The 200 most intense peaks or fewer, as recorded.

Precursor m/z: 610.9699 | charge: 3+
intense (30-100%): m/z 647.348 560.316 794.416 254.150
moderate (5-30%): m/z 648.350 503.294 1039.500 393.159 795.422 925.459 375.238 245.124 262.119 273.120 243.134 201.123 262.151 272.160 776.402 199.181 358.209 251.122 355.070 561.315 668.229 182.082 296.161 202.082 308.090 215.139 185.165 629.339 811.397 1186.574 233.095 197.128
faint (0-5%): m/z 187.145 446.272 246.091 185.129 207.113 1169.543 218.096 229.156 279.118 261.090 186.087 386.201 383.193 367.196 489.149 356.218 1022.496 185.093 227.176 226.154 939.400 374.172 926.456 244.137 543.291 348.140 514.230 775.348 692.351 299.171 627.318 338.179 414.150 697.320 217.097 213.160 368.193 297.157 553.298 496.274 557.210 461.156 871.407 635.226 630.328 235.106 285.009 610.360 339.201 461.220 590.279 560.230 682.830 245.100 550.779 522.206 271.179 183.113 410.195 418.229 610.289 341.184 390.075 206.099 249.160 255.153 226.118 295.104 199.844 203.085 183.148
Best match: GTIIEMFNMFSGGALSR, probability 0.99
Modified residues: none | Precursor error: +4.1 ppm | Intensity explained: 80% | Bonds covered: 11 of 16 | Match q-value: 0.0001 | Measured neutral mass: 1829.888 Da | Residues whose order the peaks leave open: G1-I3, I4-M6, S16-R17
Peaks accounted for: y2 262.15; y3 375.24; y4 446.27; y5 503.29; y6 560.32; y7 647.35; y8 794.42; y9 925.46; y10 1039.50; y11 1186.57; b3 272.16; y2-NH3 245.12; y3-NH3 358.21; y6-NH3 543.29; y7-H2O 629.34; y8-H2O 776.40; y11-NH3 1169.54; b3-H2O 254.15; b5-H2O 496.27; b6-H2O 627.32; internal LS-H2O 183.11; internal AL 185.13; internal GGA 186.09; internal TI-CO 187.15; internal TI-H2O 197.13; internal II-CO 199.18; internal LS 201.12; internal SGG 202.08; internal FS-CO 207.11; internal TI 215.14; internal FS-H2O 217.10; internal NM-CO 218.10; internal II 227.18; internal EM-CO 233.10; internal FS 235.11; internal IE 243.13; internal NM 246.09; internal MF-CO 251.12; internal EM 261.09; internal FN 262.12; internal SGGA 273.12; internal MF 279.12; internal GGAL 299.17; internal IIE 356.22; internal IEM 374.17; internal MFN 393.16; internal SGG iso1 203.09; internal IE iso1 244.14; b3-H2O iso1 255.15; y6 iso1 561.32; y7 iso1 648.35; y8 iso1 795.42; y9 iso1 926.46

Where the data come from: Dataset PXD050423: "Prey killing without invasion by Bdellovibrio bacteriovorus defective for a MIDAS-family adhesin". Sample details: organism: Escherichia coli prey with Bdellovibrio bacteriovorus predator; strain: B. bacteriovorus HD100 Δbd0875 on E. coli S17-1; material: empty bdelloplasts enriched by Percoll gradient; genotype: predator deletion of bd0875 (MIDAS adhesin). The digest was prepared with trypsin. MS/MS on Q Exactive, fragmentation by HCD.